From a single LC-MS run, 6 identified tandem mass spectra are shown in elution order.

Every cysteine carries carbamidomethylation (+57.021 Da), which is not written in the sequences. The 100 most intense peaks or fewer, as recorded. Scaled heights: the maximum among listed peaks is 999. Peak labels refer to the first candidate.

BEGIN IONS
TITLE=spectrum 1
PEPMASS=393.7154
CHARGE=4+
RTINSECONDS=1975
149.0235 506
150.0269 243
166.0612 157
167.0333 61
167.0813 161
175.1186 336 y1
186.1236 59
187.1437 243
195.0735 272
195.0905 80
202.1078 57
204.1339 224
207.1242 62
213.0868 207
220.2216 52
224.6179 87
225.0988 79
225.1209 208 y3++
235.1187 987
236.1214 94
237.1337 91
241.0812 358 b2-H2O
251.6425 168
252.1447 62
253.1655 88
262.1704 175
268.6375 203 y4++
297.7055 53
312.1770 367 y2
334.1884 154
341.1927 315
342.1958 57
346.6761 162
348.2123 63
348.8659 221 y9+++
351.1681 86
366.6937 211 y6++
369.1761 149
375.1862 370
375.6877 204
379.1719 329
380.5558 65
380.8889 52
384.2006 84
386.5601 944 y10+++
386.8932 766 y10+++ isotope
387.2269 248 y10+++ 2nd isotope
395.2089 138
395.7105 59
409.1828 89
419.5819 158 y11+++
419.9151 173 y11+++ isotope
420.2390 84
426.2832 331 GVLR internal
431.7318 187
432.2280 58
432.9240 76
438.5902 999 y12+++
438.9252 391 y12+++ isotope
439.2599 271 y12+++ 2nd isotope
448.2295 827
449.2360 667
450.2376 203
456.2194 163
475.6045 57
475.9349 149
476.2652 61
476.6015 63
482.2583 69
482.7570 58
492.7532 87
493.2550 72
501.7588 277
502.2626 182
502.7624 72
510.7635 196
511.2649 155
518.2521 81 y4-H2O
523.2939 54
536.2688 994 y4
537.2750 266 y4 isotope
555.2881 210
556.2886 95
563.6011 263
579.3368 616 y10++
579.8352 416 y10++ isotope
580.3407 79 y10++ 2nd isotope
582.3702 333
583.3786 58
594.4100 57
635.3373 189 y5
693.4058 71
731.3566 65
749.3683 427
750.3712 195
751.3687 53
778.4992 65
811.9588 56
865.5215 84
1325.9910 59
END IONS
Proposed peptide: EEGVLRVGPVSHHR, probability 99%
Formula: C67H110N24O20
Calculated monoisotopic mass: 1570.8328 Da
Observed mass: 1570.832 Da
Residues whose order the peaks leave open: R6-G8
Likely also present: PHVNVGTIGHVDHGK/4 at m/z 392.46, with y2 204.1339, b2 235.1187, b3 334.1884, y3 341.1927, b4 448.2295, y4 456.2194, y5 555.2881, y7 749.3683

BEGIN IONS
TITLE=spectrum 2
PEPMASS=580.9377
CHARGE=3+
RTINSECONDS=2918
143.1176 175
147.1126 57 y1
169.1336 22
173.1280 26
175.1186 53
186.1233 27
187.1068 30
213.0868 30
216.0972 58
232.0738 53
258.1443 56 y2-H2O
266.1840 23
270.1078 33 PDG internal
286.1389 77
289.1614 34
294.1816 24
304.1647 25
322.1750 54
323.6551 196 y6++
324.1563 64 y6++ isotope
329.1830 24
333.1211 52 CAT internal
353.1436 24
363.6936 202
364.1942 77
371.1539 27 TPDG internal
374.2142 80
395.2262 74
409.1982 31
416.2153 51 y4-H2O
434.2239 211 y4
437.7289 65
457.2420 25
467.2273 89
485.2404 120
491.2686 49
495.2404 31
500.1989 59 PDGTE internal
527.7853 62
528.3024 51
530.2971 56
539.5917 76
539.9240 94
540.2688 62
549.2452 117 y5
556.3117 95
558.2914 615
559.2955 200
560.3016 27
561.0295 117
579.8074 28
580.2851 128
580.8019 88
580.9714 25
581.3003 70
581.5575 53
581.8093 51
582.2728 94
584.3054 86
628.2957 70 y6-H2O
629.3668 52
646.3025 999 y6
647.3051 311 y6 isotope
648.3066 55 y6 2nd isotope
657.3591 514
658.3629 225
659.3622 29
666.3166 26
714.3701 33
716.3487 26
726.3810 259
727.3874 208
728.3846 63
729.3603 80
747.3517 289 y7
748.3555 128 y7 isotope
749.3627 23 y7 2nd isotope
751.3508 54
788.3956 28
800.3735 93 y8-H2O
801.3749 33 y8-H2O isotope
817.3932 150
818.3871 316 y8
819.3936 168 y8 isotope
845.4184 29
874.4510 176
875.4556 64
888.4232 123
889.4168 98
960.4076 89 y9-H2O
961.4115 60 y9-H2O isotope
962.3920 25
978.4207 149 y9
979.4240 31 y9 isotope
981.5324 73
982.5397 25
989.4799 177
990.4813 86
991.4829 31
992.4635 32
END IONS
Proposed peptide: [+42.0106]-M[+15.9949]LPTYVCATPDGTEK, probability 90%
Formula: C74H117N17O27S2
Calculated monoisotopic mass: 1739.7746 Da
Observed mass: 1739.791 Da
Residues whose order the peaks leave open: M1-V6, G12-E14

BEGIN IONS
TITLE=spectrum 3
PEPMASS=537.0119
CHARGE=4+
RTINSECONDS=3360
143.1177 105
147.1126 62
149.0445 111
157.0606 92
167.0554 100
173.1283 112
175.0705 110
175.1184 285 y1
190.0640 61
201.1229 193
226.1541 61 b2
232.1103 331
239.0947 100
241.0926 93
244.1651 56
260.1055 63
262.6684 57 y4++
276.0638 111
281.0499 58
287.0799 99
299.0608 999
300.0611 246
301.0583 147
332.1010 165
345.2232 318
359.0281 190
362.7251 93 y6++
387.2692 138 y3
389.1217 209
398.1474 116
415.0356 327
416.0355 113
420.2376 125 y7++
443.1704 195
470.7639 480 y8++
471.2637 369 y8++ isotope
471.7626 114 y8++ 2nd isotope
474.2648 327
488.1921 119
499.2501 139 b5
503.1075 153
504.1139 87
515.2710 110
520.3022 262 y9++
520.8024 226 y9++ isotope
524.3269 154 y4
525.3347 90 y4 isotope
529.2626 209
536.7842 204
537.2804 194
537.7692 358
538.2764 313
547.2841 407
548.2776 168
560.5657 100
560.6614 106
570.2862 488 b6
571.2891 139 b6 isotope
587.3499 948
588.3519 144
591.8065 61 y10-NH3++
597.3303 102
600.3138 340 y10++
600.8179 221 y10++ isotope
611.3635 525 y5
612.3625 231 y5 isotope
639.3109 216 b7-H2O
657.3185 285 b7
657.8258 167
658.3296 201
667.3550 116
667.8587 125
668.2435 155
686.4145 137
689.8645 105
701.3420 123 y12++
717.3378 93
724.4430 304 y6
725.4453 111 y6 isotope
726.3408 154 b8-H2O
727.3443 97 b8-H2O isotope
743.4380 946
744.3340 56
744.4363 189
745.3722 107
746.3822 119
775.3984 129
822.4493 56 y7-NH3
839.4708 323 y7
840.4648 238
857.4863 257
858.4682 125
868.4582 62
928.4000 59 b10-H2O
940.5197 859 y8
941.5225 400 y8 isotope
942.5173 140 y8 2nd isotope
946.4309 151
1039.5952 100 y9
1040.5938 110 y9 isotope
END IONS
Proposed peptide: KPTDGASSSN[+0.9840]CVTDISHLVR, probability 99%
Formula: C87H145N27O34S
Calculated monoisotopic mass: 2144.0168 Da
Observed mass: 2144.018 Da
Residues whose order the peaks leave open: K1-P2, T3-G5, S9-N10, L18-V19

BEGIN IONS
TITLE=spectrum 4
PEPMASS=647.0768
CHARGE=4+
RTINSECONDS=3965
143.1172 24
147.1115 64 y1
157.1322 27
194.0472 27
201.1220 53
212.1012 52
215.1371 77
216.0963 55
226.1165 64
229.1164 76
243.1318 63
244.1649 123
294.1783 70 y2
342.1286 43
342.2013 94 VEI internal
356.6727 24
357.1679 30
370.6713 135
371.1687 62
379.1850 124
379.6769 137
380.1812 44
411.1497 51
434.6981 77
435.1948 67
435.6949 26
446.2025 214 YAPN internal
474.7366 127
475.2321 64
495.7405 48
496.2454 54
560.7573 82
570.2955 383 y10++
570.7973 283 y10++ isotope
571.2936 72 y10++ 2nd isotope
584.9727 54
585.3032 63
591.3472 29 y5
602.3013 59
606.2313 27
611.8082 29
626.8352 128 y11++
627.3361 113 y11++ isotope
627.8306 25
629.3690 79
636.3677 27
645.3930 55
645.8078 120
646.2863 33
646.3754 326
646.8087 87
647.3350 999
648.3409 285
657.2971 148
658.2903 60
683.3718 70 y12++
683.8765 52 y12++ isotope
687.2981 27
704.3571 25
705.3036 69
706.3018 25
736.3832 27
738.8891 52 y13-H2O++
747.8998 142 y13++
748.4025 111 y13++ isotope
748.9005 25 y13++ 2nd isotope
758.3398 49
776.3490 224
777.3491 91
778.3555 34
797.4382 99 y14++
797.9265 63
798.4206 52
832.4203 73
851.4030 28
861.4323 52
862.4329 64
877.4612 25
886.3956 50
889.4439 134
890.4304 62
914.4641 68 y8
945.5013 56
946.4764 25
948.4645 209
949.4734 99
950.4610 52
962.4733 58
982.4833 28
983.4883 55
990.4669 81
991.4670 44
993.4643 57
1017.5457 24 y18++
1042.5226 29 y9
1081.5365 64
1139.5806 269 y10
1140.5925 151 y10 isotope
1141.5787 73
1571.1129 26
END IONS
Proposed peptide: [+42.0106]-M[+15.9949]QYAPNTQVEILPQGHESPIFK, probability 90%
Formula: C116H177N29O36S
Calculated monoisotopic mass: 2584.2632 Da
Observed mass: 2584.278 Da
Residues whose order the peaks leave open: M1-A4, P5-Q8, G15-E17, S18-I20

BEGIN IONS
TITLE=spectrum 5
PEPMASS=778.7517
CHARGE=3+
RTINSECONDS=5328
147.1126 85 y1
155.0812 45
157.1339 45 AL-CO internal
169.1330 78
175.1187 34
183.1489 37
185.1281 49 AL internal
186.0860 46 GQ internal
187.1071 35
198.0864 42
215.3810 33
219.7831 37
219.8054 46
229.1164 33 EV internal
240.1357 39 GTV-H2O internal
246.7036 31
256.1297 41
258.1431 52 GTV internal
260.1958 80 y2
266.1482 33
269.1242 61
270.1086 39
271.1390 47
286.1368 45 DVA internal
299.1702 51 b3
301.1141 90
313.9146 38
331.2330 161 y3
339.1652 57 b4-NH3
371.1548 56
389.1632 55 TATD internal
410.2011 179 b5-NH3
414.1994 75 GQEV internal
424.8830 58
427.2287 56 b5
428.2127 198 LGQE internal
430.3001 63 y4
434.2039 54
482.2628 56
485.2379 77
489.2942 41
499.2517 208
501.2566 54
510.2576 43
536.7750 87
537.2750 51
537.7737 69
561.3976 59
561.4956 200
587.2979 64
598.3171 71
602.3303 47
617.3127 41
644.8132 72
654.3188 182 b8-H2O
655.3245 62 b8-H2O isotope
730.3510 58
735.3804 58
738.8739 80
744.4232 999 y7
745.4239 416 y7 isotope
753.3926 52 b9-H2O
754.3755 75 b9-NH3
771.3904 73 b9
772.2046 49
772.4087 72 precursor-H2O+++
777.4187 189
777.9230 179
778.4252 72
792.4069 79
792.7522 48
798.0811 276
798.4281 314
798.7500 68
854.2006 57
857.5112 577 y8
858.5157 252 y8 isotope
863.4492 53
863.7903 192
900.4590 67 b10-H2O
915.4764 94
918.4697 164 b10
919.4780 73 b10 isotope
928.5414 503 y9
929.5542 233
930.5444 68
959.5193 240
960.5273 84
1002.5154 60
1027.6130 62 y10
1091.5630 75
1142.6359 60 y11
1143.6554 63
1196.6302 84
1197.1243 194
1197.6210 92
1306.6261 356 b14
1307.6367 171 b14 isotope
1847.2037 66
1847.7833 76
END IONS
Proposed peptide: IGQGASGTVFTATDVALGQEVAIK as its M+1 isotope, probability 90%
Formula: C102H169N27O35
Calculated monoisotopic mass: 2332.2274 Da
Observed mass: 2333.233 Da (M+1 peak)
Residues whose order the peaks leave open: I1-Q3, G4-A5, S6-V9, T11-T13, G18-E20

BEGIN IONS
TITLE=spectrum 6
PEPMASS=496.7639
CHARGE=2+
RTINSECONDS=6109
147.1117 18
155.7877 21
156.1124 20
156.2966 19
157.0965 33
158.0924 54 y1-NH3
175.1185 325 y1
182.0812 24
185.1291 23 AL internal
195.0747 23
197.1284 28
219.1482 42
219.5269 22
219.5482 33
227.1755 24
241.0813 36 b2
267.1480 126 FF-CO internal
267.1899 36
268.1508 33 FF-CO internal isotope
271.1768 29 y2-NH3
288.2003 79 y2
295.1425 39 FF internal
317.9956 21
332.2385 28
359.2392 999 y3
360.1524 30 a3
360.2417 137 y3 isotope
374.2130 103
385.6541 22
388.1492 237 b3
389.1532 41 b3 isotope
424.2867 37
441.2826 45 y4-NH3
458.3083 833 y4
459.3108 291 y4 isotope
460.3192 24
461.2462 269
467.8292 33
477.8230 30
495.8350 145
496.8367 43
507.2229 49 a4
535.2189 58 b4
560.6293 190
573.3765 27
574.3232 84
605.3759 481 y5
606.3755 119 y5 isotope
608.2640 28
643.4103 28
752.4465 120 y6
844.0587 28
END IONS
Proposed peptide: [-17.0265]-QEFFVALR, probability 99%
Formula: C48H69N11O12
Calculated monoisotopic mass: 991.5127 Da
Observed mass: 991.513 Da
Residues whose order the peaks leave open: Q1-E2

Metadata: Sample organism: Homo sapiens. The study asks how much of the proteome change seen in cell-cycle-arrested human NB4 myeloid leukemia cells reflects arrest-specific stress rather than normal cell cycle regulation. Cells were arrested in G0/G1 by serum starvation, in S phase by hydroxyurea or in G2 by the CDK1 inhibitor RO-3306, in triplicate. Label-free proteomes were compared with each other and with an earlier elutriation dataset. Sample details: strain: NB4; material: cells; medium: RPMI-1640; method: label-free nanoLC-MS/MS, Q Exactive, Top10 HCD. Proteins were proteolysed with trypsin. The experiment used HCD for fragmentation.